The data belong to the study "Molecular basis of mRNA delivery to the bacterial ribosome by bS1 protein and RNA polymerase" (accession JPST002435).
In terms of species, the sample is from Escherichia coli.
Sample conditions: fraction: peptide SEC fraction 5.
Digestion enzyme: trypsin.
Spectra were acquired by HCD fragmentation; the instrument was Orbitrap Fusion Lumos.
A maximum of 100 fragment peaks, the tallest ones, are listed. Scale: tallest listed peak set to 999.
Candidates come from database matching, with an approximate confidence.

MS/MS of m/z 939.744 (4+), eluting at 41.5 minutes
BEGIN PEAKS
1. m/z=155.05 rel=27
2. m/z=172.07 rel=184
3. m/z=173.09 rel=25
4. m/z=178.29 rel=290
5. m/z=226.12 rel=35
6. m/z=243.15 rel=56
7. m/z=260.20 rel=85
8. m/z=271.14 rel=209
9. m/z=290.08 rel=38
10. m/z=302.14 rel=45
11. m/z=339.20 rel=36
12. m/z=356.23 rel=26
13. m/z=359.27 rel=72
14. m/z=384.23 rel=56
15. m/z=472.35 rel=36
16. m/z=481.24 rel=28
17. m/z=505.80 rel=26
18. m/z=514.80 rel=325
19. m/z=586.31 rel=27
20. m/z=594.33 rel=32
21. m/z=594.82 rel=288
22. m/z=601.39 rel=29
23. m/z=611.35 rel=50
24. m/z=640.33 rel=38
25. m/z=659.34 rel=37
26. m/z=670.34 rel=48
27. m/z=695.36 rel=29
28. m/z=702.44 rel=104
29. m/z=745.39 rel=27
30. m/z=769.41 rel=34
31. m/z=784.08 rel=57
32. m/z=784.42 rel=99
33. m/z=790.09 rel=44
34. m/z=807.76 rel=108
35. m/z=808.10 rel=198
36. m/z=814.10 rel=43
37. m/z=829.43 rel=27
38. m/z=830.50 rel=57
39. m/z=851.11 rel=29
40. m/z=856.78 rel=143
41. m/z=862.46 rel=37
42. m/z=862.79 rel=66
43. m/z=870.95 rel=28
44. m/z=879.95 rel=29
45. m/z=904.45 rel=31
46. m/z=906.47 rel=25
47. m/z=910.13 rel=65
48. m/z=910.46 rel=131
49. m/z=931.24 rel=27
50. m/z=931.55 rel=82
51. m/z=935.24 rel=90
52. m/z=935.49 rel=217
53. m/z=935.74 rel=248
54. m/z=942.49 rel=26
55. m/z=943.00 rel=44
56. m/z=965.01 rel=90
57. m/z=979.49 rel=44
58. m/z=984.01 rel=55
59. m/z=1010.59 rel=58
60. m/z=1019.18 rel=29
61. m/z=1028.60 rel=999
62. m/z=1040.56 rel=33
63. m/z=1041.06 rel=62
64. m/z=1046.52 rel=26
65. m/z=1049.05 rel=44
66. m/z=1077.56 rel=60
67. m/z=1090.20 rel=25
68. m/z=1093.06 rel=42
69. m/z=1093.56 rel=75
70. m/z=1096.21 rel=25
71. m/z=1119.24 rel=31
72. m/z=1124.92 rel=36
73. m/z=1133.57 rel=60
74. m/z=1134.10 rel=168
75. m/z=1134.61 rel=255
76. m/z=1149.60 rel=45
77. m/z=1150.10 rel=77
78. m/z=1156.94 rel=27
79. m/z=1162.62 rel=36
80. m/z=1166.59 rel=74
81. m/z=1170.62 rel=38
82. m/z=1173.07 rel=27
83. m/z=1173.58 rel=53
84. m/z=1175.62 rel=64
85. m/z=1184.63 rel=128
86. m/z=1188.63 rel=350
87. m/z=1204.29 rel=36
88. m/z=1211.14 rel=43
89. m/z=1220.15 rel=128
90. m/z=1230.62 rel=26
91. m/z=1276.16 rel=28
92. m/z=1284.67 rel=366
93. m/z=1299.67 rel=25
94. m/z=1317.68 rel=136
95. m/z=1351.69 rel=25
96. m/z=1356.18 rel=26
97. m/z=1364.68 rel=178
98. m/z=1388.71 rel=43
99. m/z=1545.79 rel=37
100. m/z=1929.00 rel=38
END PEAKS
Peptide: GNVINLSLGFSHPVDHQLPAGITAEC(cam)PTQTEIVLK (near certain, 99%)
Chemical formula: C166H267N45O52S
Explained intensity: 74%
From protein: Large ribosomal subunit protein uL6 (rplF, P0AG57)
Measured neutral mass: 3754.947 Da
Stretches of unproven order: G1-N2, N5-L6, S7-L18, P19-A20, L34-K35
Peaks accounted for: 155.05 = b2-NH3+, 172.07 = b2+, 173.09 = int(TA), 226.12 = int(PAG), 243.15 = a3+, 260.20 = y2+, 271.14 = b3+, 290.08 = int(EC(cam)), 302.14 = int(TAE), 339.20 = int(QLP), 356.23 = a4+, 359.27 = y3+, 384.23 = b4+, 472.35 = y4+, 481.24 = b5-NH3+, 505.80 = y9-H2O++, 514.80 = y9++, 586.31 = y10-NH3++, 594.33 = b6-NH3+, 594.82 = y10++, 601.39 = y5+, 611.35 = b6+, 659.34 = y11++, 670.34 = int(PTQTEI), 702.44 = y6+, 745.39 = y13++, 790.09 = b23+++, 830.50 = y7+, 856.78 = b25+++, 910.13 = b26+++, 910.46 = b26+++ 13C, 931.55 = y8+, 935.24 = precursor-H2O++++, 935.49 = precursor-NH3++++, 935.74 = precursor-NH3++++ 13C, 965.01 = b18++, 1010.59 = y9-H2O+, 1028.60 = y9+, 1049.05 = b20++, 1077.56 = b21++, 1124.92 = y31+++, 1134.10 = b22++, 1134.61 = b22++ 13C, 1162.62 = y32+++, 1170.62 = y10-H2O+, 1175.62 = b23-H2O++, 1184.63 = b23++, 1188.63 = y10+, 1211.14 = b24-H2O++, 1220.15 = b24++, 1276.16 = b25-NH3++, 1284.67 = b25++, 1299.67 = y11-H2O+, 1317.68 = y11+, 1356.18 = b26-NH3++, 1364.68 = b26++, 1388.71 = y12+, 1929.00 = b18+